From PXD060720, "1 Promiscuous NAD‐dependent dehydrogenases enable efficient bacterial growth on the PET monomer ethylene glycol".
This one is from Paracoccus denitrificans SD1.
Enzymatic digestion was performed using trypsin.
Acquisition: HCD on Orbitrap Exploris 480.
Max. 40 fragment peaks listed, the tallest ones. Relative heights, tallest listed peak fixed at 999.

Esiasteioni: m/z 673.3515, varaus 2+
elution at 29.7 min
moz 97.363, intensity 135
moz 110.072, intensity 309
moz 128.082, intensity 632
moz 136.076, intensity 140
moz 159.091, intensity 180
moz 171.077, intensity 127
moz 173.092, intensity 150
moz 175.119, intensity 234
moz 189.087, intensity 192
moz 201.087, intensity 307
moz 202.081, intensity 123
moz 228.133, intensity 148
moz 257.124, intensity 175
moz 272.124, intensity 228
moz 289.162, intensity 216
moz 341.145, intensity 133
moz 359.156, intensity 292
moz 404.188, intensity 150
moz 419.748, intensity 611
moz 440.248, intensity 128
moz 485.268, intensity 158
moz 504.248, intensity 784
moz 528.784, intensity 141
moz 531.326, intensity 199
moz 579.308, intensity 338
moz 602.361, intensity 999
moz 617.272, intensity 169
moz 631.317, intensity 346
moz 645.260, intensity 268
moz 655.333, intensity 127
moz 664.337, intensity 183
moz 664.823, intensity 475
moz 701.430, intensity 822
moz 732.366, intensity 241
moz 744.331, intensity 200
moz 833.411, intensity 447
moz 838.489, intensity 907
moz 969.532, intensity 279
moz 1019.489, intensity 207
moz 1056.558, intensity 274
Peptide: STTSMHVATALAR
P(correct): 90%
Molecular formula: C55H96N18O19S | Calculated mass: 1344.6820 Da | Share of listed intensity explained: 58% | Bonds covered: 8 of 12 | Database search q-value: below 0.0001 | Observed mass: 1344.688 Da | Stretches of unproven order: S1-T2, T9-A12
Assigned peaks:
110.072: immonium H
171.077: b2-H2O
173.092: internal AT
175.119: y1
189.087: b2
272.124: b3-H2O
359.156: b4-H2O
419.748: y8++
485.268: y9++
528.784: y10++
531.326: y5
579.308: y11++
602.361: y6
617.272: a6
645.260: b6
664.337: precursor-H2O++
701.430: y7
744.331: b7
838.489: y8
969.532: y9
1056.558: y10
Likely also present: QGAAWTTGAVDGGR, charge 2, m/z 673.82; its peaks: b3 257.124, y3 289.162, y4 404.188, y7 631.317, y8 732.366, y9 833.411, y10 1019.489